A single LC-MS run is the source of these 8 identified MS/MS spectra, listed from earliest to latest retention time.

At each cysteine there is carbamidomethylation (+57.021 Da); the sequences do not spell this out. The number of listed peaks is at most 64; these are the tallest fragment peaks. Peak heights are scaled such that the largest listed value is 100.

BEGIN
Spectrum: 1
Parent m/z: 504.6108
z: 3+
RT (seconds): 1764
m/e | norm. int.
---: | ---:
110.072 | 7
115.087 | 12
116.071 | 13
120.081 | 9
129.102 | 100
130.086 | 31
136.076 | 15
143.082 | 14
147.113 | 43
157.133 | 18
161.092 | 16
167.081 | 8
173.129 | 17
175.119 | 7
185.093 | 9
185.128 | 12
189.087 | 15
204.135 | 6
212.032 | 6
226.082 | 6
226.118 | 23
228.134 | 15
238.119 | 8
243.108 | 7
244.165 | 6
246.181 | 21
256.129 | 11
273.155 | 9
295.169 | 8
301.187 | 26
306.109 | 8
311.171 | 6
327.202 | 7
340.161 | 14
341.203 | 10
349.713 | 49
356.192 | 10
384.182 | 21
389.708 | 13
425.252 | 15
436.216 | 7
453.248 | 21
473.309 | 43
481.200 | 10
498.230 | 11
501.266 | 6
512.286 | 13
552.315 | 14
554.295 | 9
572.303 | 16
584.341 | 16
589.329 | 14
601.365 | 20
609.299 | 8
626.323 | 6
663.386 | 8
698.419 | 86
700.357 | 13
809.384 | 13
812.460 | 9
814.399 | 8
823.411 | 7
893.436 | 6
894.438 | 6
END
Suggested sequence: STKPSAQNPQGGIVK - 0.99
Assignments: 129.10 -> y1-18, 130.09 -> y1-17, 147.11 -> y1, 161.09 -> a2, 167.08 -> internal PS-18, 185.09 -> internal PS, 189.09 -> b2, 226.12 -> internal PQ, 228.13 -> internal GGI, 238.12 -> internal PSA-18, 243.11 -> internal QN, 246.18 -> y2, 256.13 -> internal PSA, 301.19 -> y6^2, 327.20 -> internal TKP, 340.16 -> internal QNP, 341.20 -> y7-17^2, 349.71 -> y7^2, 356.19 -> internal QGGI, 453.25 -> internal PQGGI, 473.31 -> y5, 498.23 -> internal PSAQN, 501.27 -> b5, 552.32 -> internal PQGGIV, 554.30 -> b6-18, 572.30 -> b6, 584.34 -> y6-17, 601.37 -> y6, 698.42 -> y7, 700.36 -> b7, 812.46 -> y8, 814.40 -> b8, 894.44 -> b9-17

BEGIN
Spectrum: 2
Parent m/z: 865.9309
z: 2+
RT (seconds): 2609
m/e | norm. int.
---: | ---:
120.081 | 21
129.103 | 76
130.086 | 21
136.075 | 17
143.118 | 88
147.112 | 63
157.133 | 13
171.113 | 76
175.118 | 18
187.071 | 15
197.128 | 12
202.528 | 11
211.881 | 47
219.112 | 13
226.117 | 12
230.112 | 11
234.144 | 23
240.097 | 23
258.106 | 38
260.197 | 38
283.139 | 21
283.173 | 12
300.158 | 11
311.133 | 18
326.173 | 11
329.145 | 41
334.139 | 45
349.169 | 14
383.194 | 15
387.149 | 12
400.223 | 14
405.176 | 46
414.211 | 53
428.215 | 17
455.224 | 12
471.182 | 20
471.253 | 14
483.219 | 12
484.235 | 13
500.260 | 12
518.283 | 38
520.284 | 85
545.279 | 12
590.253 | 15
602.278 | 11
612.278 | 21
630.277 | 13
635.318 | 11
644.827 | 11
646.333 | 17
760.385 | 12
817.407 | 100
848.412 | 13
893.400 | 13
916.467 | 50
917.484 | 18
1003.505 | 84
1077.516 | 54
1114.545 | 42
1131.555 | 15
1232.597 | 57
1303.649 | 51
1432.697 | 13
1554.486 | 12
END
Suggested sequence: AVEGAATQSVGNQEEIK - 0.99
Assignments: 129.10 -> y1-18, 130.09 -> y1-17, 143.12 -> a2, 147.11 -> y1, 171.11 -> b2, 187.07 -> internal EG, 230.11 -> internal TQ, 240.10 -> internal QE-18, 258.11 -> internal QE, 260.20 -> y2, 300.16 -> b3, 329.15 -> internal EGAA, 387.15 -> internal QEE, 428.22 -> b5, 518.28 -> y4, 646.33 -> y5, 760.39 -> y6, 817.41 -> y7, 916.47 -> y8, 1003.51 -> y9, 1114.55 -> y10-17, 1131.56 -> y10, 1232.60 -> y11, 1303.65 -> y12

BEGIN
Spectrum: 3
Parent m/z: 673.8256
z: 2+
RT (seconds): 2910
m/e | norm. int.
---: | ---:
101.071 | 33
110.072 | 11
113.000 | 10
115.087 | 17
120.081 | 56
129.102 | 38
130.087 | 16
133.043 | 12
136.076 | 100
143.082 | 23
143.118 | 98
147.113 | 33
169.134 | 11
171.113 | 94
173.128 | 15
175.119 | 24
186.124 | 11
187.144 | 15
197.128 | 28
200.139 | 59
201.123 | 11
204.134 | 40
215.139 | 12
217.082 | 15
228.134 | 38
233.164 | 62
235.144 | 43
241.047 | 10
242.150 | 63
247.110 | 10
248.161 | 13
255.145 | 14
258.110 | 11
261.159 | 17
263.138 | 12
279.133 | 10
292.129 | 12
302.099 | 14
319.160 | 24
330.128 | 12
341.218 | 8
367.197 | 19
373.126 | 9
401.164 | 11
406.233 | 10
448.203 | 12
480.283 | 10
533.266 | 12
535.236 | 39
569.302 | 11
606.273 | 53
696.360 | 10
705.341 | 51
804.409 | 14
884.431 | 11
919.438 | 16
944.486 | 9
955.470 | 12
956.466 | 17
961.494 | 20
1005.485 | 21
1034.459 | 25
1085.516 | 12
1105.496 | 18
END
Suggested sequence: GLAADDVVASEDGK - 0.99
Assignments: 129.10 -> y1-18, 130.09 -> y1-17, 143.12 -> a2, 147.11 -> y1, 171.11 -> b2, 186.12 -> y2-18, 204.13 -> y2, 242.15 -> b3, 258.11 -> internal AAD, 302.10 -> internal ADD, 319.16 -> y3, 330.13 -> internal DDV, 401.16 -> internal ADDV, 448.20 -> y4, 535.24 -> y5, 606.27 -> y6, 705.34 -> y7, 804.41 -> y8, 919.44 -> y9, 1034.46 -> y10, 1105.50 -> y11

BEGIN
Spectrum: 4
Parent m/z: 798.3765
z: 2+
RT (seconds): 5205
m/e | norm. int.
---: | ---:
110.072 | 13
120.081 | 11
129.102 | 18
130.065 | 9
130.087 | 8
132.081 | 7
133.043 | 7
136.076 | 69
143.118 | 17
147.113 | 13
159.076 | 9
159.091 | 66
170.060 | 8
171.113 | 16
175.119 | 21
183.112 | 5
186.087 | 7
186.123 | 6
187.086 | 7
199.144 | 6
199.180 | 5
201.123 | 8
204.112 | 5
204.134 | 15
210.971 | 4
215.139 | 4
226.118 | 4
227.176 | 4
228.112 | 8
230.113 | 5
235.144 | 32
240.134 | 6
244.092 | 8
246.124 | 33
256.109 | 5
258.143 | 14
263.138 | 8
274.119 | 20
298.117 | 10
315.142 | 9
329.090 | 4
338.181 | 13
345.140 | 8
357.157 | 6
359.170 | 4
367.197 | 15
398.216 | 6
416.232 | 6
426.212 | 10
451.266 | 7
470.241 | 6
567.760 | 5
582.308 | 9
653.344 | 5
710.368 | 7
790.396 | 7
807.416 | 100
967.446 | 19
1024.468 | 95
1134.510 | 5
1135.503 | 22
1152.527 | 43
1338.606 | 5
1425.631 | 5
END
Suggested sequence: GLSWQGCPGAMIYR - 0.99
Assignments: 133.04 -> imm. C(cam), 136.08 -> imm. Y, 143.12 -> a2, 159.09 -> imm. W, 171.11 -> b2, 175.12 -> y1, 183.11 -> internal LS-18, 186.09 -> internal QG, 201.12 -> internal LS, 226.12 -> internal PGA, 240.13 -> b3-18, 246.12 -> internal SW-28, 256.11 -> internal SW-18, 258.14 -> b3, 274.12 -> internal SW, 315.14 -> internal WQ, 338.18 -> y2, 357.16 -> internal PGAM, 426.21 -> b4-18, 451.27 -> y3, 470.24 -> internal PGAMI, 582.31 -> y4, 653.34 -> y5, 710.37 -> y6, 790.40 -> y7-17, 807.42 -> y7, 967.45 -> y8, 1024.47 -> y9, 1135.50 -> y10-17, 1152.53 -> y10, 1338.61 -> y11, 1425.63 -> y12

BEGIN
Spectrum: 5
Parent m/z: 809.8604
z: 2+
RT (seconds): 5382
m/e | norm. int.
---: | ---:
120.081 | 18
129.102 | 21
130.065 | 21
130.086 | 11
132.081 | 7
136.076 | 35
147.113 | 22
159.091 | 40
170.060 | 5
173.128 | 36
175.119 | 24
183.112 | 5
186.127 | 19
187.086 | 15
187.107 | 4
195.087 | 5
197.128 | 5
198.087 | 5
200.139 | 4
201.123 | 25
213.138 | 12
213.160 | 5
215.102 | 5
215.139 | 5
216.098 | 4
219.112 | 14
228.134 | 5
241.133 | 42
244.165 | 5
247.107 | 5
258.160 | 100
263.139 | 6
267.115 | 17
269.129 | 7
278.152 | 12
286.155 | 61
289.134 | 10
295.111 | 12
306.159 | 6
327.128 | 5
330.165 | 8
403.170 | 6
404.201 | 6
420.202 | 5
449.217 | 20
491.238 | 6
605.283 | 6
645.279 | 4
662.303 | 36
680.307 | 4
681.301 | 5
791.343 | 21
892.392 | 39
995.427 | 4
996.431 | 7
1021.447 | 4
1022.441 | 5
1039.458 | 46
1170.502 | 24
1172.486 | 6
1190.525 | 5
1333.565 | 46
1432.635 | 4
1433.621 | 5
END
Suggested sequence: WVYMFTEGNANMR - 0.99
Assignments: 120.08 -> imm. F, 136.08 -> imm. Y, 159.09 -> imm. W, 175.12 -> y1, 258.16 -> a2, 263.14 -> internal VY, 267.12 -> internal YM-28, 286.16 -> b2, 289.13 -> y2-17, 295.11 -> internal YM, 306.16 -> y2, 420.20 -> y3, 449.22 -> b3, 491.24 -> y4, 605.28 -> y5, 645.28 -> y6-17, 662.30 -> y6, 791.34 -> y7, 892.39 -> y8, 996.43 -> b8-18, 1021.45 -> y9-18, 1022.44 -> y9-17, 1039.46 -> y9, 1170.50 -> y10, 1333.57 -> y11, 1432.64 -> y12

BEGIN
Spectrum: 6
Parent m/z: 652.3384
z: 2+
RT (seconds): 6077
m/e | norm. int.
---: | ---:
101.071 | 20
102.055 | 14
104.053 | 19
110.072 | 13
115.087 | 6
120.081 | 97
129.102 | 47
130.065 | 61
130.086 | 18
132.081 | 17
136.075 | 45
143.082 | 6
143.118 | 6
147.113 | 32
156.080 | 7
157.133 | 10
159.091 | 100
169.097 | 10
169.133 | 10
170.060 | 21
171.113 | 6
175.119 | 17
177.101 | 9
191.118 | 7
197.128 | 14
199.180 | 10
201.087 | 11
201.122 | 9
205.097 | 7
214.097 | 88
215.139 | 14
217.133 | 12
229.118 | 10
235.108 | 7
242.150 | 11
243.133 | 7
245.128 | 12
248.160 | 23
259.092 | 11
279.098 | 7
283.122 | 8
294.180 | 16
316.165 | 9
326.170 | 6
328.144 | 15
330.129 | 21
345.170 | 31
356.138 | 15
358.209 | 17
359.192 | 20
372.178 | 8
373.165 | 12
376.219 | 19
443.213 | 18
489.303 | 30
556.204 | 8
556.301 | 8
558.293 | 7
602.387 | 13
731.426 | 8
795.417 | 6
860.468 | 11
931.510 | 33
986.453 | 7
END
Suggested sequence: WWAEEILQTK - 0.99
Assignments: 101.07 -> imm. Q, 102.06 -> imm. E, 129.10 -> y1-18, 130.09 -> y1-17, 147.11 -> y1, 159.09 -> imm. W, 248.16 -> y2, 330.13 -> internal AEE, 345.17 -> a2, 358.21 -> y3-18, 359.19 -> y3-17, 372.18 -> internal EEI, 373.17 -> b2, 376.22 -> y3, 443.21 -> internal AEEI, 489.30 -> y4, 602.39 -> y5, 731.43 -> y6, 860.47 -> y7, 931.51 -> y8

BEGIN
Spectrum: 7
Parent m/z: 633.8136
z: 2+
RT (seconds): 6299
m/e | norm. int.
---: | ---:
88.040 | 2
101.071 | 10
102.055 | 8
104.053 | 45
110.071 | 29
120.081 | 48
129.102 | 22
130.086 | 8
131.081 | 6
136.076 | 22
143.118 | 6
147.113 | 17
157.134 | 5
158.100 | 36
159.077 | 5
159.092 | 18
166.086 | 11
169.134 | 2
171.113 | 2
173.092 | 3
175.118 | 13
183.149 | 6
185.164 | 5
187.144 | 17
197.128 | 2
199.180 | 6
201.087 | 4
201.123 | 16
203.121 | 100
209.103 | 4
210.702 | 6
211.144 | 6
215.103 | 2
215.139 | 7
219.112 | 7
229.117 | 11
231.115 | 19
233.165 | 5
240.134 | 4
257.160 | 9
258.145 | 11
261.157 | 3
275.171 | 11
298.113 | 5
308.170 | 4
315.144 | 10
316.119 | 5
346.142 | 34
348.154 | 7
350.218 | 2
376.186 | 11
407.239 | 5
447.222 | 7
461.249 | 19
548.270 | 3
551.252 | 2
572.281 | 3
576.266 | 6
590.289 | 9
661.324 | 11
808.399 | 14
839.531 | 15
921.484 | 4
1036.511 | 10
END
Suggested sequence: MVDLFAEWQK - 0.99
Assignments: 88.04 -> imm. D, 101.07 -> imm. Q, 102.06 -> imm. E, 104.05 -> imm. M, 120.08 -> imm. F, 129.10 -> y1-18, 130.09 -> y1-17, 147.11 -> y1, 159.09 -> imm. W, 173.09 -> internal AE-28, 201.09 -> internal AE, 201.12 -> internal DL-28, 203.12 -> a2, 215.10 -> internal VD, 219.11 -> internal FA, 229.12 -> internal DL, 231.12 -> b2, 233.17 -> internal LF-28, 257.16 -> y2-18, 258.15 -> y2-17, 261.16 -> internal LF, 275.17 -> y2, 315.14 -> internal WQ, 346.14 -> b3, 348.15 -> internal FAE, 376.19 -> internal DLF, 447.22 -> internal DLFA, 461.25 -> y3, 572.28 -> y4-18, 590.29 -> y4, 661.32 -> y5, 808.40 -> y6, 921.48 -> y7, 1036.51 -> y8

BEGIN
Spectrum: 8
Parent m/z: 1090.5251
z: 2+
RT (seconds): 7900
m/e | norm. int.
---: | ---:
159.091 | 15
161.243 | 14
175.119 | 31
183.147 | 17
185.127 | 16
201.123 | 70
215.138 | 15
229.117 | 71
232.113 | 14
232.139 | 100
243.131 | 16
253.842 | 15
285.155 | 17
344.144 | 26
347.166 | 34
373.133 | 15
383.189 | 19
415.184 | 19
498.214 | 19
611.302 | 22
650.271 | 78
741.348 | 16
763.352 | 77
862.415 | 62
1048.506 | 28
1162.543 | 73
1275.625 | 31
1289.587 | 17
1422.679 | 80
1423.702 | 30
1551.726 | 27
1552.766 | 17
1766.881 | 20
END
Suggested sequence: DIDATLEFLNWVITSDDGR - 0.99
Assignments: 159.09 -> imm. W, 175.12 -> y1, 201.12 -> a2, 215.14 -> internal TL, 229.12 -> b2, 232.14 -> y2, 243.13 -> internal LE, 344.14 -> b3, 347.17 -> y3, 415.18 -> b4, 498.21 -> b5-18, 611.30 -> b6-18, 650.27 -> y6, 763.35 -> y7, 862.42 -> y8, 1048.51 -> y9, 1162.54 -> y10, 1275.63 -> y11, 1422.68 -> y12, 1551.73 -> y13

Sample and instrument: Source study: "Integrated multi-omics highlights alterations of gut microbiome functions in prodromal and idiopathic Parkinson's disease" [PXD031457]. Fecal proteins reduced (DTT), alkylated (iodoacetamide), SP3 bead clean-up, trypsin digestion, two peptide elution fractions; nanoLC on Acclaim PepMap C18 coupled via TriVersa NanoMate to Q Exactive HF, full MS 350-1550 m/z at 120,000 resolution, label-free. The proteins underwent trypsin digestion. Measurements were performed with Q Exactive HF as the instrument.